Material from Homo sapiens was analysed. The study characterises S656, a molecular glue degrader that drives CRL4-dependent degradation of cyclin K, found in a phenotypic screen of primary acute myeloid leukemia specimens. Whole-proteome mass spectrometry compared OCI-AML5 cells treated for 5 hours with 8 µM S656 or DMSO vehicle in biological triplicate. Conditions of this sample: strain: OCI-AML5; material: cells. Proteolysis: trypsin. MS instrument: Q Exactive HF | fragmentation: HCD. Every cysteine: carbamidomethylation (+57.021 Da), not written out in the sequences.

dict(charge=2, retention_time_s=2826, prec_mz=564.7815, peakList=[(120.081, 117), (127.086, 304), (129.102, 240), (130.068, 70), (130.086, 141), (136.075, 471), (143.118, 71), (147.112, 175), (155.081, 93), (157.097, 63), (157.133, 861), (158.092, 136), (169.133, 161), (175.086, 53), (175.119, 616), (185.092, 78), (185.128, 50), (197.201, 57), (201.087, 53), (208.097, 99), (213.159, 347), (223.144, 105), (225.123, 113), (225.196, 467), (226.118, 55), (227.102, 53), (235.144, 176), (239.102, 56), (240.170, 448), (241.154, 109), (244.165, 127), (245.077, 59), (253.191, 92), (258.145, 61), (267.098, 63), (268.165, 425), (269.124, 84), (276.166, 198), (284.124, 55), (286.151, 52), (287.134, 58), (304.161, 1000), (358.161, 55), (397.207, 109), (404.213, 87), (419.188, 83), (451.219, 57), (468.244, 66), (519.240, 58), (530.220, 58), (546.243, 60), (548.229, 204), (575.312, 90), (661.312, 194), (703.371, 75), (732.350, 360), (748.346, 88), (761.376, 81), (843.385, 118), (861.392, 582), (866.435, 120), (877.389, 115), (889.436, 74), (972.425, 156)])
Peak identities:
157.133	int. AL-CO
158.092	y1-NH3
175.119	y1
185.128	int. AL
201.087	int. EA
240.170	a2
245.077	int. ED
268.165	b2
286.151	y2-H2O
287.134	y2-NH3
304.161	y2
358.161	int. LED
397.207	b3
419.188	y3
451.219	b4-NH3
468.244	b4
530.220	y4-H2O
548.229	y4
661.312	y5
732.350	y6
843.385	y7-H2O
861.392	y7
972.425	y8-NH3
Sequence: (+26.02)-LQEALEDER (fairly high, 90%)
PTMs: an acetaldehyde adduct on the N-terminus | Theoretical neutral mass: 1127.5459 Da | Mass error: +2.3 ppm | Backbone bonds with an ion: 7 of 8 | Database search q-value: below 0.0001 | Order taken from the database: L1-Q2